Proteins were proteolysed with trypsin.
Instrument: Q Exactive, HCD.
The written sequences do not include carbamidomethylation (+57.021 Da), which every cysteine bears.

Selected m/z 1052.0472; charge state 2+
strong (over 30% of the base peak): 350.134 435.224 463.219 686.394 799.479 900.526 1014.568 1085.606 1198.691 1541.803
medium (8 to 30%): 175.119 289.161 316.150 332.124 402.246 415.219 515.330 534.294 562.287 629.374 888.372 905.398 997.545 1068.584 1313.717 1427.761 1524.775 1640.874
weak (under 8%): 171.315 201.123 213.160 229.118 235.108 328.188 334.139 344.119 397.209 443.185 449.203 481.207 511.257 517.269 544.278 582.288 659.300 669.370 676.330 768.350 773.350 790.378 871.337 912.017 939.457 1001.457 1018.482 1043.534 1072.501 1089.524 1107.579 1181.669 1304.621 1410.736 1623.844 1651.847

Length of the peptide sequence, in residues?
19 residues.

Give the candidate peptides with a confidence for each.
FSDLVNNDLANTIGNLLNR [99%]

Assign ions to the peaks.
175.119 [y1] | 201.123 [int(DL-CO)] | 213.160 [int(LV)] | 229.118 [int(DL)] | 235.108 [b2] | 289.161 [y2] | 316.150 [int(SDL)] | 328.188 [int(DLV)] | 332.124 [b3-H2O] | 344.119 [int(NND)] | 350.134 [b3] | 402.246 [y3] | 415.219 [int(SDLV)] | 435.224 [a4] | 443.185 [int(VNND)] | 463.219 [b4] | 515.330 [y4] | 534.294 [a5] | 544.278 [b5-H2O] | 562.287 [b5] | 629.374 [y5] | 659.300 [b6-NH3] | 669.370 [y6-NH3] | 676.330 [b6] | 686.394 [y6] | 773.350 [b7-NH3] | 790.378 [b7] | 799.479 [y7] | 888.372 [b8-NH3] | 900.526 [y8] | 905.398 [b8] | 997.545 [y9-NH3] | 1001.457 [b9-NH3] | 1014.568 [y9] | 1018.482 [b9] | 1043.534 [p-NH3^2+] | 1068.584 [y10-NH3] | 1072.501 [b10-NH3] | 1085.606 [y10] | 1089.524 [b10] | 1181.669 [y11-NH3] | 1198.691 [y11] | 1304.621 [b12] | 1313.717 [y12] | 1410.736 [y13-NH3] | 1427.761 [y13] | 1524.775 [y14-NH3] | 1541.803 [y14] | 1623.844 [y15-NH3] | 1640.874 [y15]

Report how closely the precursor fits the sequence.
Computed m/z 1052.0451, giving +2.0 ppm error.

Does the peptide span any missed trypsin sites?
None.